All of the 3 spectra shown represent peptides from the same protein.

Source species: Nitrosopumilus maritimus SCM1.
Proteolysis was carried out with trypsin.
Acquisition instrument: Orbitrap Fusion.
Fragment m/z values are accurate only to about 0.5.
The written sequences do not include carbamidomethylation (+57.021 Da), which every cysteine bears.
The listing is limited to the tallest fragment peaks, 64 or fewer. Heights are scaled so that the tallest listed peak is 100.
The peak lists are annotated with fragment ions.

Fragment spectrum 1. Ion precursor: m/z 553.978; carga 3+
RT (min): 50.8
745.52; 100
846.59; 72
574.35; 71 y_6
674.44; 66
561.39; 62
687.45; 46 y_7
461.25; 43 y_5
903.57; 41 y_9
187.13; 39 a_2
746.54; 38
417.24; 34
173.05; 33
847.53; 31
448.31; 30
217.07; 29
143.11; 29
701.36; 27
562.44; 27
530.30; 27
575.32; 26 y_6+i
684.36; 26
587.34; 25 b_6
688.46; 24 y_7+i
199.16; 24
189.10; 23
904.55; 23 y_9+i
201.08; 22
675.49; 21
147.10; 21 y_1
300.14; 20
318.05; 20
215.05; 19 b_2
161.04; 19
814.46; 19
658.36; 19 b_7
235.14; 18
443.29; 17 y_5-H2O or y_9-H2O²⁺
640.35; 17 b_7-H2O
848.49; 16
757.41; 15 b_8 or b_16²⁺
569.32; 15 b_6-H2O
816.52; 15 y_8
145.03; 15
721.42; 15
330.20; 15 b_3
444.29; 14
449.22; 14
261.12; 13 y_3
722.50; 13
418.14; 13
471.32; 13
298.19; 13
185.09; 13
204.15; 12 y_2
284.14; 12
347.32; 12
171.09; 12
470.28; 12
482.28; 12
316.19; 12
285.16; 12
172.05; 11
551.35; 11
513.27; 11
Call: ITDVSAAVSEIISLGGK - confident, 99%

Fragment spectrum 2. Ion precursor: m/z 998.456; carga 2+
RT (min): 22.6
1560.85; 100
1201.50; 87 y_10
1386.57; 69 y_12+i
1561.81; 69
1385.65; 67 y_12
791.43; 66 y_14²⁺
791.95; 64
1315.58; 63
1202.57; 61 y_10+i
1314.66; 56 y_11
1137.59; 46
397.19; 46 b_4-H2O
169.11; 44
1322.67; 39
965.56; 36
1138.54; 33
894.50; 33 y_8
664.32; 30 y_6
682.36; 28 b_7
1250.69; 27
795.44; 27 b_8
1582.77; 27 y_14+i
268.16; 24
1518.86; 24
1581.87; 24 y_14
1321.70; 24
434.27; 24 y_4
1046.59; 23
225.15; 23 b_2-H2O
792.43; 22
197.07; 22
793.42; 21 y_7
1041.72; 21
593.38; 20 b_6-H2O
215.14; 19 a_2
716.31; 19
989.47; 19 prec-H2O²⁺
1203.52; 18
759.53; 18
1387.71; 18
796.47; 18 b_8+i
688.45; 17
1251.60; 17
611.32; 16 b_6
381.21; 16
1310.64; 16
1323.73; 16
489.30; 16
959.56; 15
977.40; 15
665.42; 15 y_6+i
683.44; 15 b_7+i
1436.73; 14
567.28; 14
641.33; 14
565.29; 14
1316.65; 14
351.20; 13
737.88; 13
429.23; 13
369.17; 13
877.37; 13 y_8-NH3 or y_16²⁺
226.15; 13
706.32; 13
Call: ELGDPVAICM(ox)TETESATR - confident, 99%

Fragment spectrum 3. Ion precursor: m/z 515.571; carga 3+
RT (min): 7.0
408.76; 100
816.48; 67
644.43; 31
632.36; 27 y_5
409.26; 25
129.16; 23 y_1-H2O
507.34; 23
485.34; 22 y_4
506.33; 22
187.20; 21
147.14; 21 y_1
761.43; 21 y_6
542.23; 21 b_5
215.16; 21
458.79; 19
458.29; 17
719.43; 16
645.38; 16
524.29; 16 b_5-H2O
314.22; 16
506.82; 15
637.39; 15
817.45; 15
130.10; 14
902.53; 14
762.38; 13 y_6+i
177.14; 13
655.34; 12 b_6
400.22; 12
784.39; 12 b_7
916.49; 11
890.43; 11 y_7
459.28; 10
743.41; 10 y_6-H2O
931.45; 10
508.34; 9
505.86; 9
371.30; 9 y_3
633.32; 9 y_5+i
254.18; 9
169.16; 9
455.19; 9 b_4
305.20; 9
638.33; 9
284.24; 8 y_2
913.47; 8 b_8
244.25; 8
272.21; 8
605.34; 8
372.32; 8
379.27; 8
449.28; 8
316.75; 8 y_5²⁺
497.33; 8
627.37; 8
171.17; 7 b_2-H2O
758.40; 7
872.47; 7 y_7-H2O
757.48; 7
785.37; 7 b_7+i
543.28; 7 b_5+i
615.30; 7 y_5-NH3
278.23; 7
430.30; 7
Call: TSHESIEEFNSHK - confident, 99%

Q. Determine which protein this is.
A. Regulatory protein ArsR (Nmar_1628, A9A646).

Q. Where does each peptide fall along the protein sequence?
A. TSHESIEEFNSHK (147-159), ITDVSAAVSEIISLGGK (430-446), ELGDPVAICMTETESATR (587-604).

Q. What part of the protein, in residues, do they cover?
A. The protein has 723 residues and they cover 48 of them (7%).